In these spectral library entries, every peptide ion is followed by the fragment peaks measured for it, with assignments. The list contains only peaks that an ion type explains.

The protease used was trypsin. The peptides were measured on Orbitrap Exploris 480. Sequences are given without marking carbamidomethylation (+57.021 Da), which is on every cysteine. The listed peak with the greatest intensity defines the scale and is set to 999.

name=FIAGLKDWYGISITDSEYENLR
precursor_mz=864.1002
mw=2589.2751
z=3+
120.0801 = 263 "Imm-F"
136.0755 = 270 "Imm-Y"
157.1332 = 304 "IA-CO internal"
173.1282 = 218 "IS-CO internal"
175.1189 = 176 "y1"
185.1279 = 163 "IA internal"
201.1227 = 100 "IS internal"
233.1644 = 501 "a2"
261.1596 = 213 "b2"
402.2456 = 120 "y3"
531.2853 = 119 "y4"
694.3517 = 331 "y5"
823.3930 = 140 "y6"
910.4177 = 493 "y7"
1025.4417 = 486 "y8"
1092.5525 = 137 "y18-H2O^2+"
1094.5543 = 136 "b9"
1126.5026 = 999 "y9"
1151.6094 = 199 "b10"
1326.6083 = 302 "y11"
Estimated probability: 99%

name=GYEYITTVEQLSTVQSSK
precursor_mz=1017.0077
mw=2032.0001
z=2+
193.0970 = 460 "a2"
221.0918 = 999 "b2"
321.1779 = 430 "y3"
350.1343 = 835 "b3"
432.2072 = 228 "y4-NH3"
449.2398 = 376 "y4"
513.1943 = 322 "b4"
649.3508 = 316 "y6"
736.3837 = 440 "y7"
849.4655 = 362 "y8"
1106.5665 = 489 "y10"
1205.6450 = 531 "y11"
1306.6801 = 559 "y12"
1407.7281 = 720 "y13"
Estimated probability: 99%

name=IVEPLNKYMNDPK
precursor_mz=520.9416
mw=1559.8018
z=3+
129.1023 = 280 "y1-H2O"
136.0760 = 557 "Imm-Y"
147.1130 = 143 "y1"
185.1647 = 582 "a2"
213.1597 = 309 "b2"
226.1544 = 111 "y2-H2O"
244.1655 = 999 "y2"
610.3105 = 161 "y10^2+"
767.3351 = 147 "y6"
Estimated probability: 99%